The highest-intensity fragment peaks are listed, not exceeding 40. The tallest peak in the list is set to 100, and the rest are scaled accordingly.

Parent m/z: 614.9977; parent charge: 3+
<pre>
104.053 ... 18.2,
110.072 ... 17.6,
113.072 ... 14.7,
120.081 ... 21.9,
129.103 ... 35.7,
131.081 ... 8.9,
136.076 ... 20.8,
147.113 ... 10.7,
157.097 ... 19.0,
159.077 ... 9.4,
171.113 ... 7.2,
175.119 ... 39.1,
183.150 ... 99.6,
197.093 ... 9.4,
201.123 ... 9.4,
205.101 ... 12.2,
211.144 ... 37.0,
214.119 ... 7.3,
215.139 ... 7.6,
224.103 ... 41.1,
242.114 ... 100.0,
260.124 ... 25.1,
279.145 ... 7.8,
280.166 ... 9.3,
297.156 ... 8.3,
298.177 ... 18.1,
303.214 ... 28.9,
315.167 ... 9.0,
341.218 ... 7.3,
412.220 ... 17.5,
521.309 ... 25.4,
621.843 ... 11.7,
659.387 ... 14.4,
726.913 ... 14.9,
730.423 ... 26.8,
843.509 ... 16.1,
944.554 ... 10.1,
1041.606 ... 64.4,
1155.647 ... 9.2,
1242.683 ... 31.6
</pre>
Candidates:
- ASTMPISNPTLANIEKR 99%
Modified residues: none
Formula: C78H135N23O26S
From protein: Cytochrome c oxidase subunit 5, mitochondrial (cya-4, P06810)
Neutral mass: 1841.971 Da
Specificity: one end was not made by the enzyme
Order not shown by the fragments: A1-S2, P5-I6, N13-E15
Peak assignments:
104.053  immonium M
131.081  a(2)
159.077  b(2)
175.119  y(1)
183.150  PI-CO internal
201.123  IS internal
211.144  PI internal
215.139  TL internal
242.114  b(3)-H2O
260.124  b(3)
280.166  PIS-H2O internal
297.156  ISN-H2O internal
298.177  PIS internal
303.214  y(2)
315.167  ISN internal
412.220  PISN internal
521.309  y(9)(2+)
621.843  y(11)(2+)
659.387  y(5)
726.913  y(13)(2+)
730.423  y(6)
843.509  y(7)
944.554  y(8)
1041.606  y(9)
1155.647  y(10)
1242.683  y(11)

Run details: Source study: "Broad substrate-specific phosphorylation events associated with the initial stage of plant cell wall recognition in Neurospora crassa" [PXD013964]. The analysed material came from Neurospora crassa. Conditions of this sample: strain: FGSC 2489; genotype: wild type; medium: Vogel's salts, pre-grown on 2% sucrose; treatment: glucomannodextrins; dose: 2 mM; time: 2 minute; extract: IMAC phosphopeptide enrichment. The protease here was trypsin. Measured on Q Exactive.